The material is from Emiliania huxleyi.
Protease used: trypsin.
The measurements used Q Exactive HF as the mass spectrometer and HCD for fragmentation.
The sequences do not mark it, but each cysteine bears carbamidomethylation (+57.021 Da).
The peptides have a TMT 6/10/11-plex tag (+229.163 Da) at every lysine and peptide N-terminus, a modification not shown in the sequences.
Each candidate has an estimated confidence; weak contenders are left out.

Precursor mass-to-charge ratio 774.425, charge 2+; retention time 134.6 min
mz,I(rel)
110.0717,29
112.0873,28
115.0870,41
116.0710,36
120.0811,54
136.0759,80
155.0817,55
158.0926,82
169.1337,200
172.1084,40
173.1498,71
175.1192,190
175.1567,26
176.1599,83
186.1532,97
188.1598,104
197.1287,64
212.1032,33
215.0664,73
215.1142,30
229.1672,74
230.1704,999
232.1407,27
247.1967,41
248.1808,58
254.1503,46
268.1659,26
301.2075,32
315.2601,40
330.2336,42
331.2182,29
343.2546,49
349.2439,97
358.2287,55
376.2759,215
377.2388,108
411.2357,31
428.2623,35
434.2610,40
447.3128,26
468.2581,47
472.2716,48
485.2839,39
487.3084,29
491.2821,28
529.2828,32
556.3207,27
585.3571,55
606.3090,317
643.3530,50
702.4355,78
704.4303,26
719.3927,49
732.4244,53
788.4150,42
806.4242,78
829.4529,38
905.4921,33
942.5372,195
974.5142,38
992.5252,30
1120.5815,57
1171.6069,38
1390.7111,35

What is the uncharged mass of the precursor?
Using (m/z − 1.00728) × 2, the mass is 1546.835 Da.

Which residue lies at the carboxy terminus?
Arginine, written R.

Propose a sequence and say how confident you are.
FGGDLSVSAGPVGR
Confidence: firm

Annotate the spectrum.
intact tag (230.1704), b4 (606.3090), y10 (942.5372), y1 (175.1192), b1 (377.2388), a1 (349.2439), y1-NH3 (158.0926), b6 (806.4242), b10 (1120.5815), immonium F (120.0811), y7 (643.3530), b5 (719.3927), y5-NH3 (468.2581), GPV internal (254.1503), b6-H2O (788.4150), b2 (434.2610), y5 (485.2839), y13 (1171.6069), b8-H2O (974.5142), y9 (829.4529), y4 (428.2623), b7 (905.4921), y11++ (529.2828), y4-NH3 (411.2357), y2-NH3 (215.1142), b8 (992.5252), b3 (491.2821), immonium R-NH3 (112.0873), y2 (232.1407), y6 (556.3207)

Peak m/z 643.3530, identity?
The peak at m/z 643.3530 comes from y7, that is, the last 7 residues (SAGPVGR), charge 1+.

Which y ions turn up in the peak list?
y1, y2, y4, y5, y6, y7, y9, y10, y11 and y13.

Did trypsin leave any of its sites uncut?
None.

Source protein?
UBA domain-containing protein (EMIHUDRAFT_441197, R1DHW9), residues 115 to 128 (not unique: other genes encoding it, 2).